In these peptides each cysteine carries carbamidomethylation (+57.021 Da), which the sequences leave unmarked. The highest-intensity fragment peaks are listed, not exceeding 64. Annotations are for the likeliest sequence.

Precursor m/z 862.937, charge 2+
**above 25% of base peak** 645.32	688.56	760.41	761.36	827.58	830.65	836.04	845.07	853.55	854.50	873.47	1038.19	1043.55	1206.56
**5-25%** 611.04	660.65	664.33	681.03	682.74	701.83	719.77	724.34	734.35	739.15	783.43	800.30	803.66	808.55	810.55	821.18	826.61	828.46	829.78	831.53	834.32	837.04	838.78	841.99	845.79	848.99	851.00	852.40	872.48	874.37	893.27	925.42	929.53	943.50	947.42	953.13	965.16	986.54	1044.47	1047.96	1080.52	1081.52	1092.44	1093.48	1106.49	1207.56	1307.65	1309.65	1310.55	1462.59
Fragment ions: y6 (645.32) | b6-H2O (664.33) | y13++ (734.35) | b7 (739.15) | y7 (760.41) | y7 13C (761.36) | b8-H2O (834.32) | b8 (852.40) | precursor-H2O++ (853.55) | y8 (873.47) | y8 13C (874.37) | b9-H2O (947.42) | y9 (986.54) | y10 (1043.55) | y10 13C (1044.47) | b10 (1080.52) | b10 13C (1081.52) | y11 (1206.56) | y11 13C (1207.56) | y12 (1307.65) | b12 (1309.65) | b12 13C (1310.55)
Leading candidate: GTVCTYGLIDTQGLAR 0.99
Calculated monoisotopic mass: 1723.8563 Da | Explained intensity: 42% | Measured neutral mass: 1723.859 Da

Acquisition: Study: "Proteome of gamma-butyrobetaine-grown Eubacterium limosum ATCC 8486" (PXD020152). The sample is from Eubacterium limosum. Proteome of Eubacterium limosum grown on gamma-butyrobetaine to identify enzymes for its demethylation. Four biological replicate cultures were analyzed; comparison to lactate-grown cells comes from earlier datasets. The sample: strain: ATCC 8486; genome: CP019962.1; material: cells; treatment: gamma-butyrobetaine as growth substrate; dose: 50 mM; medium: defined anaerobic low salt medium. Digestion: trypsin. Instrument = Orbitrap Fusion. Fragment masses are of low resolution, good to about 0.5 m/z.